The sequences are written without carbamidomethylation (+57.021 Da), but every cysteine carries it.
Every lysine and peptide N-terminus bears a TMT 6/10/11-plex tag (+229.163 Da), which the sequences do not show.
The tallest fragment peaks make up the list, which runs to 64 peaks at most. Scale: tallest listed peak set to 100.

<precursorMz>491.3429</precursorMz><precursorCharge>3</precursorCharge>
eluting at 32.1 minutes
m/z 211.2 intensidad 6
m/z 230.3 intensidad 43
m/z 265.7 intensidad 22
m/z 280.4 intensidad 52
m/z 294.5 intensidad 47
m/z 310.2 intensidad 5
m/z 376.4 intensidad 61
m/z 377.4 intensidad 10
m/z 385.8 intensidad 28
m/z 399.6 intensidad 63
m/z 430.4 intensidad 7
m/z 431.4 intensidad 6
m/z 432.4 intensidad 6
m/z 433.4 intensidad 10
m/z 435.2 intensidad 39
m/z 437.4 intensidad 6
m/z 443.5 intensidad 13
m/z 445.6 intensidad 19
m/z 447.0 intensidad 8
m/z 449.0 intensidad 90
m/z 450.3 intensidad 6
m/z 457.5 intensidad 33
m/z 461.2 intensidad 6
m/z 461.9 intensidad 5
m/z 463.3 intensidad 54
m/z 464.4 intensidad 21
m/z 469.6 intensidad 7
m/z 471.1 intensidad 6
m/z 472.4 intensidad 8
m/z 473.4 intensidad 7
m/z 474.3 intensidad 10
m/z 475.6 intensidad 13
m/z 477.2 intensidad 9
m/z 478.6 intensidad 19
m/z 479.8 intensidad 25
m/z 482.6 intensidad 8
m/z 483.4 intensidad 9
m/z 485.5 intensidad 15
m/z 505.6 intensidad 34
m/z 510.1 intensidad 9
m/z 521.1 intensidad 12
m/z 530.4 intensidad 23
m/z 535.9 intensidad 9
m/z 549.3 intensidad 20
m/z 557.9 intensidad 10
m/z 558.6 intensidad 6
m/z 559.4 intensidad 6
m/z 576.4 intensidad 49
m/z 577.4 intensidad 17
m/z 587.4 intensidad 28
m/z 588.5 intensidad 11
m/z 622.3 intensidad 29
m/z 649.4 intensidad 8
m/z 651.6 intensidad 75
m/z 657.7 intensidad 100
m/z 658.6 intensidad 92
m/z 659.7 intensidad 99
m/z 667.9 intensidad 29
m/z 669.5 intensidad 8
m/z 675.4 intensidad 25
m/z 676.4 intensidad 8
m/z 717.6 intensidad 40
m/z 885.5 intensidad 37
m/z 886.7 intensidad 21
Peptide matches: {"KPLVLSK": 0.98}
Elemental formula: C61[13C]12H129N12[15N]3O15; Monoisotopic mass: 1471.0106 Da; Precursor mass error: -2.5 ppm; Matched intensity: 39%; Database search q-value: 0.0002; Taxon: Mus musculus; Neutral mass: 1471.007 Da
Assignments: 376.4 y1, 463.3 y2, 576.4 y3, 675.4 y4, 885.5 y6, 443.5 y6 2+, 587.4 b1, 294.5 b1 2+, 399.6 b3 2+, 449.0 b4 2+, 505.6 b5 2+, 385.8 y5-H2O 2+, 485.5 parent-H2O 3+, 377.4 y1 M+1, 464.4 y2 M+1, 577.4 y3 M+1, 588.5 b1 M+1, 676.4 y4 M+1, 886.7 y6 M+1

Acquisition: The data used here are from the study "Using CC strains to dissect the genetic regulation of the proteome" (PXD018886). Sample organism: Mus musculus. Liver proteomes from male and female mice of 58 Collaborative Cross inbred strains were profiled to study genetic and sex regulation of protein abundance and map protein QTLs. Samples were multiplexed in twelve TMT11plex sets with a pooled reference channel, each fractionated before LC-MS/MS. Conditions of this sample: material: liver; strain: Collaborative Cross inbred strains (mixed); mixed: 10 Collaborative Cross mice of both sexes plus pooled reference channel. The enzyme used for digestion was trypsin. Acquisition details: instrument Orbitrap Fusion Lumos, fragmentation CID. Fragment masses are of low resolution, good to about 0.5 m/z.